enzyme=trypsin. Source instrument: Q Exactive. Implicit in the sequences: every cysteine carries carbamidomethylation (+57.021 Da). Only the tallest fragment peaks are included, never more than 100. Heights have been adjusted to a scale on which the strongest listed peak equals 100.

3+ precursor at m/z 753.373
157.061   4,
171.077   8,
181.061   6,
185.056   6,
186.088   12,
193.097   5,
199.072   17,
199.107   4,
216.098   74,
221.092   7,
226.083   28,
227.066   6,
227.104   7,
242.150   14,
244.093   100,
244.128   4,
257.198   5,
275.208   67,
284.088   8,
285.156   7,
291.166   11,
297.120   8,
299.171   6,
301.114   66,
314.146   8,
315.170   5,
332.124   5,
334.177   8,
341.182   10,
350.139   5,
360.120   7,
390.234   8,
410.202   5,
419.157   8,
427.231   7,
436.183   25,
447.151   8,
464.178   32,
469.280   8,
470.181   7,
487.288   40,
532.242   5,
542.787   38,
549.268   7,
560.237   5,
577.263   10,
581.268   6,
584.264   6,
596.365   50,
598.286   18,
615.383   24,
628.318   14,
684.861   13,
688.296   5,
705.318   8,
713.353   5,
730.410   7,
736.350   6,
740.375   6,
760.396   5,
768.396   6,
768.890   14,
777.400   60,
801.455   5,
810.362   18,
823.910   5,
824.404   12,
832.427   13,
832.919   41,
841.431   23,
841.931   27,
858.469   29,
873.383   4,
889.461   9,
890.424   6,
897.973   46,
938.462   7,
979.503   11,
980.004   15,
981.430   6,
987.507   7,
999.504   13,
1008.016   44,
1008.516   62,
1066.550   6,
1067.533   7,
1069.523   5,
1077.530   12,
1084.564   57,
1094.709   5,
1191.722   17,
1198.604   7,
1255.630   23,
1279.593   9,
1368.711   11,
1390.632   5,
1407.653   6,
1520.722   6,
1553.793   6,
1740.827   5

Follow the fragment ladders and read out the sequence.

Precursor record: m/z 753.373 | charge 3+ | neutral mass 2257.097 Da.

Series: y; read from: C-terminus; start: water plus a proton (19.018):
y2 275.208: +256.190 = a gap consistent with K + K
y3 390.234: +115.026 = a gap consistent with D
y4 487.288: +97.054 = P
y5 615.383: +128.095 = K
y6 730.410: +115.027 = D
y7 801.455: +71.045 = A
y8 858.469: +57.014 = G
y9 987.507: +129.038 = E
y10 1084.564: +97.057 = P
y11 1198.604: +114.040 = N
y12 1255.630: +57.026 = G
y13 1368.711: +113.081 = L/I
y15 1553.793: +185.082 = possibly A + N, or G + Q
Gap between the last y ion and the whole peptide (MH+): 704.31 = a gap of unknown composition

b-ion series, N-terminus onward, starting at 1.007 (a proton):
b2 244.093: +243.086 = possibly D + Q, or E + N, or G + W
b3 301.114: +57.021 = G
b4 464.178: +163.064 = Y
b5 577.263: +113.085 = L/I
b6 705.318: +128.055 = Q

Together the steps give [gap 243.086]GYLQ[gap 185.082]LGNPEGADKP[gap 115.026][gap 256.190], with each open stretch written as its mass. Mass does not tell L from I, so L stands for either.

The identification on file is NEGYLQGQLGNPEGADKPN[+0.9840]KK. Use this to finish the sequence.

Gap 243.086 -> NE (243.086)
Gap 185.082 -> GQ (185.080)
Gap 115.026 -> N[+0.9840] (115.027)
Gap 256.190 -> KK (256.190)
Calculated mass 2257.097 Da; observed 2257.097 Da.

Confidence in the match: 99%
Peak assignments: 244.093: b2, 216.098: a2, 275.208: y2, 301.114: b3, 1008.516: y19^2+ 13C, 777.400: y15^2+, 1084.564: y10, 897.973: y17^2+, 1008.016: y19^2+, 832.919: y16-NH3^2+, 487.288: y4, 542.787: y10^2+, 464.178: b4, 858.469: y8, 226.083: b2-H2O, 841.931: y16^2+ 13C, 436.183: a4, 615.383: y5, 841.431: y16^2+, 1255.630: y12, 598.286: internal PEGADK, 980.004: y18^2+ 13C, 242.150: internal LQ, 768.890: y15-NH3^2+, 628.318: y12^2+, 684.861: y13^2+, 832.427: y16-H2O^2+, 999.504: y19-NH3^2+, 186.088: internal QG, 979.503: y18^2+, 1368.711: y13, 341.182: internal DKP, 577.263: b5, 889.461: y17-NH3^2+, 447.151: b4-NH3, 334.177: internal GYL, 705.318: b6, 284.088: b3-NH3, 314.146: internal QGQ, 390.234: y3, 469.280: y4-H2O, 730.410: y6, 1067.533: y10-NH3, 221.092: internal GY, 427.231: internal LQGQ, 987.507: y9, 227.104: internal PE, 1198.604: y11, 549.268: a5, 285.156: internal LGN, 227.066: b2-NH3, 1553.793: y15, 299.171: internal LQG, 1066.550: y10-H2O, 768.396: y15-H2O^2+, 740.375: y14-NH3^2+, 332.124: internal EGY-H2O, 257.198: y2-H2O, 193.097: internal GY-CO, 688.296: b6-NH3, 350.139: internal EGY, 560.237: b5-NH3, 315.170: internal ADK, 801.455: y7, 199.107: internal PE-CO, 244.128: internal DK